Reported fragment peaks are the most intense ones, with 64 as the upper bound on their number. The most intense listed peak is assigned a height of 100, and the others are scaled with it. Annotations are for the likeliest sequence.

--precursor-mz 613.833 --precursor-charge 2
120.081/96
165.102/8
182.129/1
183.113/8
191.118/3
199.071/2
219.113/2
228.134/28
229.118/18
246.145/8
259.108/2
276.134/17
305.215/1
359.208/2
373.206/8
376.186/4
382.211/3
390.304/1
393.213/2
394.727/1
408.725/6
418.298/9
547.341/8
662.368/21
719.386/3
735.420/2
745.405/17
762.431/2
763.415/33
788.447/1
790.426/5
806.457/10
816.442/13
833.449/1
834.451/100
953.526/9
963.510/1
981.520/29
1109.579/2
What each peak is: {"246.145": "y2 +QV", "393.213": "y3 +F", "418.298": "b1 +(tmtpro)-L", "547.341": "b2 +E", "662.368": "b3 +D", "763.415": "b4 +T", "834.451": "b5 +A", "981.520": "b6 +F", "1109.579": "b7 +Q", "228.134": "y2-H2O", "229.118": "y2-NH3", "376.186": "y3-NH3", "745.405": "b4-H2O", "816.442": "b5-H2O", "963.510": "b6-H2O", "390.304": "a1", "735.420": "a4", "806.457": "a5", "953.526": "a6", "191.118": "int(AF-CO)", "219.113": "int(AF)", "276.134": "int(FQ)", "120.081": "immonium F", "305.215": "intact tag"}
Peptide call: (tmtpro)-LEDTAFQV, firm
Protein: Leucine-rich PPR motif-containing protein, mitochondrial (Lrpprc, Q6PB66)
Taxon: Mus musculus

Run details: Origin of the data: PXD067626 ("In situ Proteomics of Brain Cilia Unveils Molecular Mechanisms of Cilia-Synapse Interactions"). The sample derives from Mus musculus. The sample: extract: streptavidin-enriched biotinylated proteins; fraction: fraction 3. For digestion, trypsin was used. Ion dissociation was performed by HCD.